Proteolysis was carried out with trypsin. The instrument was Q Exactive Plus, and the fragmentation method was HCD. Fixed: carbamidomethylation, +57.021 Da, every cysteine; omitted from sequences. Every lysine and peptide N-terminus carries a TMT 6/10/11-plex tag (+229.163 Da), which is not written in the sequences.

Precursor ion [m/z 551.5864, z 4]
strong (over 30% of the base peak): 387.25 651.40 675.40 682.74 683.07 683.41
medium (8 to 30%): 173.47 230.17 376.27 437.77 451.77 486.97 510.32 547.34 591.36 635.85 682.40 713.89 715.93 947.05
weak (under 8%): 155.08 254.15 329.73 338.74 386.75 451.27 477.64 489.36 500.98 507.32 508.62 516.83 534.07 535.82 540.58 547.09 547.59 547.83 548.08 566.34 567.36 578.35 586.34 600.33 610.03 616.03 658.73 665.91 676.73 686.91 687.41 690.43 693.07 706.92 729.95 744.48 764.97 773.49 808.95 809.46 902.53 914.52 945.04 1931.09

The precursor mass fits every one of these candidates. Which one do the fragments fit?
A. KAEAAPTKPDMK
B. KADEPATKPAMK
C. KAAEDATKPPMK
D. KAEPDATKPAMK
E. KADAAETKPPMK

Answer: B
b and y ion matches: 7 for A, 21 for B, 8 for C, 15 for D and 10 for E.

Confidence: 0.99
Peak annotations: cleaved tag = 230.17 | b2^2 = 329.73 | y1 = 376.27 | b3^2 = 387.25 | b4^2 = 451.77 | y2 = 507.32 | b8^3 = 510.32 | y5^2 = 516.83 | b6^2 = 535.82 | p-H2O^4 = 547.09 | p-H2O^4 M+1 = 547.34 | p-H2O^4 M+2 = 547.59 | b10^3 = 566.34 | y6^2 = 567.36 | y3 = 578.35 | b7^2 = 586.34 | b11^3 = 610.03 | y8^2 = 651.40 | y4 = 675.40 | y9-H2O^2 = 706.92 | y9^2 = 715.93 | b8^2 = 764.97 | b3 = 773.49 | y11^2 = 808.95 | y11^2 M+1 = 809.46 | b4 = 902.53 | b11^2 = 914.52